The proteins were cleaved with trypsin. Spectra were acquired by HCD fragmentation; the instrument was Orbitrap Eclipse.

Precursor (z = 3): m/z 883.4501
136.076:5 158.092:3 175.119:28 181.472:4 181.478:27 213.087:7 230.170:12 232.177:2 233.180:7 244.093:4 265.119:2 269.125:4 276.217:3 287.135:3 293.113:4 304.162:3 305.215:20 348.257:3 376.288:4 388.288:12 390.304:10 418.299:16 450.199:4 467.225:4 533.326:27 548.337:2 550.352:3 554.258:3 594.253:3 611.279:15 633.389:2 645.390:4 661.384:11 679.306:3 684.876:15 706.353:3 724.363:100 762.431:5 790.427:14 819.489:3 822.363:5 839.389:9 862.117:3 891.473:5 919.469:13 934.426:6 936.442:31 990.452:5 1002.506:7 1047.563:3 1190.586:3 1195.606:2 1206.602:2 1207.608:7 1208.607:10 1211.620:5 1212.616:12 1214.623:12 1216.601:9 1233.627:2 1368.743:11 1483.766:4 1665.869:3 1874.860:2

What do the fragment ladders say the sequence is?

The precursor sits at m/z 883.4501 with charge 3+, so the neutral mass is 2647.328 Da.

Beginning at water plus a proton (19.018), read the y ions from the C-terminus:
y1 175.119: +156.101 = R
y2 304.162: +129.043 = E
y3 467.225: +163.063 = Y
y4 554.258: +87.033 = S
y5 611.279: +57.021 = G
y6 724.363: +113.084 = L/I
y7 839.389: +115.026 = D
y8 936.442: +97.053 = P
y9 1368.743: +432.301 = K(+304.21)
y10 1483.766: +115.023 = D
From the last y ion to the whole peptide (MH+): 1164.57 = residues left unassigned

b ladder, read from the N-terminal end, beginning with a proton (1.007):
b1 418.299: +417.292 = L/I with the terminal +304.21
b2 533.326: +115.027 = D
b3 661.384: +128.058 = Q
b4 790.427: +129.043 = E
b5 919.469: +129.042 = E

Joining the ladders at b 919.469 and y 1483.766: 246.11 = a gap that could be M(+15.99) + V

Putting the steps together: [+304.2071]-LDQEE[246.11 Da]DK[+304.2071]PDLGSYER. This is not a full sequence. L stands for leucine or isoleucine, which have the same mass.

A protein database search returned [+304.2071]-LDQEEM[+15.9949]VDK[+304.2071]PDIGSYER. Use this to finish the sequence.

246.11 Da is M[+15.9949]V, whose residues add up to 246.104.
Whole peptide: calculated 2647.330 Da, measured 2647.328.

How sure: 0.99
Fragment assignments: y(1) (175.119), y(2) (304.162), y(3) (467.225), y(4) (554.258), y(5) (611.279), y(6) (724.363), y(7) (839.389), y(8) (936.442), y(9) (1368.743), y(9) 2+ (684.876), y(10) (1483.766), b(1) (418.299), b(2) (533.326), b(3) (661.384), b(4) (790.427), b(5) (919.469), y(1)-NH3 (158.092), y(2)-NH3 (287.135), y(3)-NH3 (450.199), y(5)-NH3 (594.253), y(6)-H2O (706.353), y(7)-NH3 (822.363), y(12)-CH4SO (1665.869), b(6)-CH4SO (1002.506), b(8)-CH4SO (1216.601), a(1) (390.304), a(3) (633.389), a(4) (762.431), a(5) (891.473), prec-CH4SO 3+ (862.117), internal-PD (213.087), internal-DQ (244.093), internal-YE-CO (265.119), internal-YE (293.113), internal-DK[+304.2071] (548.337), internal-DK[+304.2071]P (645.390), Y immonium (136.076), tag ion (305.215)